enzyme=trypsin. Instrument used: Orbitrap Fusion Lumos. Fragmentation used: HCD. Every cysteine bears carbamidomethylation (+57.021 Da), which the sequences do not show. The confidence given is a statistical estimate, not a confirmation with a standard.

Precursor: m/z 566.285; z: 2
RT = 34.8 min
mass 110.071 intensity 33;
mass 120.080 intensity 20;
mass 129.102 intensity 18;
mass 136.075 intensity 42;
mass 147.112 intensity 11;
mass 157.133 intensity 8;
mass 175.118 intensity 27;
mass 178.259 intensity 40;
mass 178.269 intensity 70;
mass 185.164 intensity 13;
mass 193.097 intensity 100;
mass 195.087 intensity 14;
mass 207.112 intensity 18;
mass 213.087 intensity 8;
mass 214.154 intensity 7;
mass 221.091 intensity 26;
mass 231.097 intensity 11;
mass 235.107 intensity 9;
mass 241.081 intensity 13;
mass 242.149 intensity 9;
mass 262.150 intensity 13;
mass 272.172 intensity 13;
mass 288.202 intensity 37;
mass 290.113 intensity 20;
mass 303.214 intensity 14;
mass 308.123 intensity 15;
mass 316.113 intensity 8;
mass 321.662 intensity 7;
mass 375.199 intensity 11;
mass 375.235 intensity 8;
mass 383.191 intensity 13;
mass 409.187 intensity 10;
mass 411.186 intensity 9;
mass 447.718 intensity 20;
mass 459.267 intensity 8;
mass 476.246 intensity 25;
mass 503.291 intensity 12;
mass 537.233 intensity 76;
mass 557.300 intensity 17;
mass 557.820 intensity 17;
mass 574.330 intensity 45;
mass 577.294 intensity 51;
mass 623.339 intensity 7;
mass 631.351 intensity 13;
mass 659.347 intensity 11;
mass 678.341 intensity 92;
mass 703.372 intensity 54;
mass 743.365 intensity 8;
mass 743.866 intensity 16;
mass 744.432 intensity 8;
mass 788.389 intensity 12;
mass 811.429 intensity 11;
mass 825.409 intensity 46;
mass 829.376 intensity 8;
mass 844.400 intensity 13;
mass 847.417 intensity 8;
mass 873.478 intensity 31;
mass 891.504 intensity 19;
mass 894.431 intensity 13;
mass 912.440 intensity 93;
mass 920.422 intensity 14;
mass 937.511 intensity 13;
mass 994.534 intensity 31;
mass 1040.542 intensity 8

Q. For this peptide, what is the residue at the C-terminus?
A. R, that is, arginine.

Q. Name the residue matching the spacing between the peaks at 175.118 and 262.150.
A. The two peaks differ by 87.032; this matches serine (S), residue mass 87.032.

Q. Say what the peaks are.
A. y(1) at 175.118 | a(2) at 231.097 | b(2)-H2O at 241.081 | y(2) at 262.150 | b(3) at 316.113 | y(3) at 375.235 | b(4)-H2O at 411.186 | y(4) at 503.291 | y(5)-NH3 at 557.300 | y(5) at 574.330 | y(6) at 703.372 | y(8) at 873.478

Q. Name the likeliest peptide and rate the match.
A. EEGLEAQISR (secure)
Probable co-eluting peptide: GYSFTTTAER, 2+, precursor 566.77. Ions: b(2) at 221.091 | b(3) at 308.123 | y(3) at 375.199 | y(4) at 476.246 | y(5) at 577.294 | y(6) at 678.341 | y(7) at 825.409 | b(8) at 829.376 | y(8) at 912.440